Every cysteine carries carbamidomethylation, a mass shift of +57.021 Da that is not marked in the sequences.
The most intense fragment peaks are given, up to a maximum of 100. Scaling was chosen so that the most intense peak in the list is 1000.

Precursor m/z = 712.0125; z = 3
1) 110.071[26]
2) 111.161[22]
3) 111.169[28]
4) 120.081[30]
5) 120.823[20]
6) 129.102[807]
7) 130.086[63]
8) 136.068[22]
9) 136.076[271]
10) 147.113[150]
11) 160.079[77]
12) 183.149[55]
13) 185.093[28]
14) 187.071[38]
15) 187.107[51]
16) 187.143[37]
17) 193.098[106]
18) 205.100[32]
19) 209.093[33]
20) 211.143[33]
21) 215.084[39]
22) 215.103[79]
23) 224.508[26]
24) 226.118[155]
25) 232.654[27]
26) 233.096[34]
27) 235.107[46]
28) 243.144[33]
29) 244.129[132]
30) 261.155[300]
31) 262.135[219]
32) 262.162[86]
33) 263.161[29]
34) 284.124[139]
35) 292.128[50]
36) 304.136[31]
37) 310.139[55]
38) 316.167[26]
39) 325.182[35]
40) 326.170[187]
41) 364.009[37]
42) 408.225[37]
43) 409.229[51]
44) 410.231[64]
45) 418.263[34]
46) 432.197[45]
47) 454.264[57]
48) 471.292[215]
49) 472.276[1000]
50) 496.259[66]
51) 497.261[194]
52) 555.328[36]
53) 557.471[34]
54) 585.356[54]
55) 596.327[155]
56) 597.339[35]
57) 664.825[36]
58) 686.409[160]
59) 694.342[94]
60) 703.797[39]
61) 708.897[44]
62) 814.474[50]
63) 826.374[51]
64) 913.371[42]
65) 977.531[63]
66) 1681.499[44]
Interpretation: GYKPPDEGPSEYQTIPLN[Deamidated]K
Conf.: 0.90
Modified residues: deamidation on N18 | Formula: C96H144N22O33 | Mass error: -5.1 ppm | Matched intensity: 56% | Backbone bonds with an ion: 7 of 18 | Source protein: COP9 signalosome complex subunit 5 (COPS5, Q92905) | Protein's organism: Homo sapiens
Labelled peaks: 129.10 is y1-H2O | 130.09 is y1-NH3 | 136.08 is imm(Y) | 147.11 is y1 | 193.10 is a2 | 244.13 is y2-H2O | 262.14 is y2 | 284.12 is internal EGP | 310.14 is internal PPD | 326.17 is internal PLN[Deamidated] | 454.26 is y4-H2O | 472.28 is y4 | 585.36 is y5 | 686.41 is y6 | 814.47 is y7 | 826.37 is b8-H2O | 977.53 is y8

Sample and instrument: Sample source (organism): Homo sapiens. The peptides come from proteins digested with trypsin. Fragmentation used: HCD.